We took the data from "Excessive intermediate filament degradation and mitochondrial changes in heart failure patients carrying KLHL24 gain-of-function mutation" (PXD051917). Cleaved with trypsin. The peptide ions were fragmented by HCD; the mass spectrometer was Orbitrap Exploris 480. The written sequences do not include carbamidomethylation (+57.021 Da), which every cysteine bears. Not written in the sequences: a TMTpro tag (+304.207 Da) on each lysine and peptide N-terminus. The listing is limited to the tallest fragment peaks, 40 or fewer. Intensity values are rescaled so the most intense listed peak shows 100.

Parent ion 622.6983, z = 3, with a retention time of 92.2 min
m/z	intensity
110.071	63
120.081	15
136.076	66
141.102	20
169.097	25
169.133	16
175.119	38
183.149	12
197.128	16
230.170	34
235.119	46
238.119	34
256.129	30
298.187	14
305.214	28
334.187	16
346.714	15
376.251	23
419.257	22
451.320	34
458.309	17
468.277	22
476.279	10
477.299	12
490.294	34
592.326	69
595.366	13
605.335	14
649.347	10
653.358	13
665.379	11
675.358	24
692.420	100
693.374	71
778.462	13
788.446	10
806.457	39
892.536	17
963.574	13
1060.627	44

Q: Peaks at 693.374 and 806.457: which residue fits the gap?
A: They sit 113.083 apart, and that matches leucine or isoleucine (L/I) (residue mass 113.084).

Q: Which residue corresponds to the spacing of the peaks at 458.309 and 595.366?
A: Peak-to-peak difference 137.057; matches histidine (H), residue mass 137.059.

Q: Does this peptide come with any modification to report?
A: No, there is none to report.

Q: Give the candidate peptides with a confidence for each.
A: ATDTLPASIPHVIAR (confident)

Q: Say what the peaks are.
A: 692.420 y6 | 693.374 b4 | 592.326 b3 | 110.071 imm. H | 235.119 int. PH | 1060.627 y10 | 806.457 b5 | 175.119 y1 | 238.119 int. PAS-H2O | 256.129 int. PAS | 305.214 whole tag | 169.097 int. PA | 675.358 b4-H2O | 376.251 b1 | 141.102 int. PA-CO | 458.309 y4 | 892.536 y8 | 334.187 int. PHV | 346.714 y6^2+ | 298.187 y5^2+ | 778.462 a5 | 595.366 y5 | 963.574 y9 | 477.299 b2 | 665.379 a4 | 788.446 b5-H2O

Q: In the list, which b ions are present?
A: b1, b2, b3, b4 and b5.

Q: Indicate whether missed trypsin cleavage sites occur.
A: There are none.

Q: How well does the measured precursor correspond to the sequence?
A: Referenced to the computed m/z of 622.6971, the error is +1.9 ppm.

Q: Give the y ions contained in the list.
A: y1, y4, y5, y6, y8, y9 and y10.